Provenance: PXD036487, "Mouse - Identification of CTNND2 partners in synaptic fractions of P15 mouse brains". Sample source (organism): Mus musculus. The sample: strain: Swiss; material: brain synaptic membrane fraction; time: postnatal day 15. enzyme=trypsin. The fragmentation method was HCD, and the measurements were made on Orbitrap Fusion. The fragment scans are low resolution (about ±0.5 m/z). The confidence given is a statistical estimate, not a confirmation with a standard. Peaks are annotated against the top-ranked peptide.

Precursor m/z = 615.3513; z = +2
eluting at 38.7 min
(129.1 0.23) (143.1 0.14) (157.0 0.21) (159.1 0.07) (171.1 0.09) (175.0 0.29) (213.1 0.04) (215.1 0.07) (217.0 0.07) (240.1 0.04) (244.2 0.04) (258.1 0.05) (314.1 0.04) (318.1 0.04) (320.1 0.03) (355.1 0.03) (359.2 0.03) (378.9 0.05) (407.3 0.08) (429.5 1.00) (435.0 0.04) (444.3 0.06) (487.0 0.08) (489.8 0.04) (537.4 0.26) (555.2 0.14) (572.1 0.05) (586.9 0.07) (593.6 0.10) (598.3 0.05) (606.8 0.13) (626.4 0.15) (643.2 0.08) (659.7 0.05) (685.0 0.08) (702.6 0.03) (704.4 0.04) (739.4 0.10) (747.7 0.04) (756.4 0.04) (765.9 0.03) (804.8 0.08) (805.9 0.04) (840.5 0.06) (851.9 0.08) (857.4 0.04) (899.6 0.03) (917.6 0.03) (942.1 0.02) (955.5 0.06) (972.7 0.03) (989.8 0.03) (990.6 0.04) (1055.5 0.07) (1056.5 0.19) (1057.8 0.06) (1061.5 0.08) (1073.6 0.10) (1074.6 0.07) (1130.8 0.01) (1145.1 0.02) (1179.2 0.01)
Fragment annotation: [(175.0, "y1 +R"), (444.3, "y3 +IR"), (572.1, "y4 +Q"), (643.2, "y5 +A"), (756.4, "y6 +L"), (378.9, "y6^2"), (857.4, "y7 +T"), (429.5, "y7^2"), (972.7, "y8 +D"), (487.0, "y8^2"), (1073.6, "y9 +T"), (537.4, "y9^2"), (157.0, "b2 +GV"), (258.1, "b3 +T"), (899.6, "b9"), (314.1, "y2-NH3"), (555.2, "y4-NH3"), (626.4, "y5-NH3"), (739.4, "y6-NH3"), (840.5, "y7-NH3"), (955.5, "y8-NH3"), (1056.5, "y9-NH3"), (240.1, "b3-H2O"), (355.1, "b4-H2O"), (129.1, "a2"), (1074.6, "y9+i")]
Matches: {"GVTDTLAQIRR": "99%"}
Modified residues: none | Molecular formula: C51H92N18O17 | Calculated monoisotopic mass: 1228.6888 Da | Error: -0.6 ppm | Matched intensity: 64% | Bonds covered: 9 of 10 | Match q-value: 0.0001 | Protein match: SRC kinase signaling inhibitor 1 (Srcin1, Q9QWI6) | Protein positions: 884-894 | Organism: Mus musculus | Residues the ladder does not order: G1-V2